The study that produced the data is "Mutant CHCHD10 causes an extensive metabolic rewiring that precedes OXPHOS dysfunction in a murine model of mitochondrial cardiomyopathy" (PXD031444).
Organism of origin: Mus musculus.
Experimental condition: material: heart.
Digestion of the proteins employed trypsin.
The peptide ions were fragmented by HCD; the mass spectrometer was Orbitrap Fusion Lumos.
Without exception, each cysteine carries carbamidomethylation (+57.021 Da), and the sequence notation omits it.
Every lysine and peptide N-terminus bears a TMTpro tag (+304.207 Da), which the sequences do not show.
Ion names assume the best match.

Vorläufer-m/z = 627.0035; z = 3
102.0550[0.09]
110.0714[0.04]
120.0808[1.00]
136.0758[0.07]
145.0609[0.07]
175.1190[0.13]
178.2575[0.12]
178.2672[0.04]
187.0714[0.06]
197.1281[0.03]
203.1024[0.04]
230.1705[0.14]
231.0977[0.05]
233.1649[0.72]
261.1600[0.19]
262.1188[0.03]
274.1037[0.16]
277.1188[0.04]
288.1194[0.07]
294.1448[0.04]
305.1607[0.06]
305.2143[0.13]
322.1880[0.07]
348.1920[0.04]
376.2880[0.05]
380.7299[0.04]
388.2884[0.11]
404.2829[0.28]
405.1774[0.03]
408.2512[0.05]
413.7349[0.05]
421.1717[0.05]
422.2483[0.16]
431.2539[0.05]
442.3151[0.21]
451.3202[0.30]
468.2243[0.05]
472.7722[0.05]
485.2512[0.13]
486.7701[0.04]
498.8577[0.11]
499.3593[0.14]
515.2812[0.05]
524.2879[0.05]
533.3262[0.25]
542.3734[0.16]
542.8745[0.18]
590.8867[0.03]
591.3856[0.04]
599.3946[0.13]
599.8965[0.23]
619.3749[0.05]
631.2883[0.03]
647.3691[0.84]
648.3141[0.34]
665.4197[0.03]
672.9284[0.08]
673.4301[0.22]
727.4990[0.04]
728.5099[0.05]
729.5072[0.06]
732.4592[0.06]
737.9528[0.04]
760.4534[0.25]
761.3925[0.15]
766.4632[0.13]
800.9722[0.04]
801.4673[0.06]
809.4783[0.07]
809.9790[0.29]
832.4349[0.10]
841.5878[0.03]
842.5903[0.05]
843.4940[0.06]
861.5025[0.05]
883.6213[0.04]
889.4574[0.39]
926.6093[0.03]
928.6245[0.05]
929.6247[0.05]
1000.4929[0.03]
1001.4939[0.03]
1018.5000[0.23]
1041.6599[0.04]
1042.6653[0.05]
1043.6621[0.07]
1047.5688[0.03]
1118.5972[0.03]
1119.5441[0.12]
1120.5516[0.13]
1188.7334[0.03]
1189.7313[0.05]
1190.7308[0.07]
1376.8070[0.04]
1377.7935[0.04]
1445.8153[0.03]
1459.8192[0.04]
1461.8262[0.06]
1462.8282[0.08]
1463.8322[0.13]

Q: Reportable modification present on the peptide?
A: No modifications to list.

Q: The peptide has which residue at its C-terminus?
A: Arginine, written R.

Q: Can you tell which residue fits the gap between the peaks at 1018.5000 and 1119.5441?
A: Observed 101.0441, residue mass 101.0477, matched to threonine (T).

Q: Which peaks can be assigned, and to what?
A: {"imm(E)": 102.0550, "imm(F)": 120.0808, "imm(Y)": 136.0758, "y(1)": 175.1190, "internal EG": 187.0714, "internal TE-CO": 203.1024, "internal TE": 231.0977, "internal TEG": 288.1194, "y(2)-NH3": 305.1607, "tag ion": 305.2143, "y(2)": 322.1880, "internal AIY": 348.1920, "a(1)": 376.2880, "b(1)": 404.2829, "y(3)-NH3": 468.2243, "y(3)": 485.2512, "b(2)": 533.3262, "a(3)": 619.3749, "y(4)-NH3": 631.2883, "b(3)": 647.3691, "y(4)": 648.3141, "a(4)": 732.4592, "b(4)": 760.4534, "y(5)": 761.3925, "y(6)": 832.4349, "b(5)-H2O": 843.4940, "b(5)": 861.5025, "y(7)": 889.4574, "y(8)-H2O": 1000.4929, "y(8)-H2O isotope": 1001.4939, "y(8)": 1018.5000, "b(7)": 1047.5688, "b(8)": 1118.5972, "y(9)": 1119.5441, "y(9) isotope": 1120.5516}

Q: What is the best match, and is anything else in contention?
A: VENLTEGAIYYFR
How sure: 99%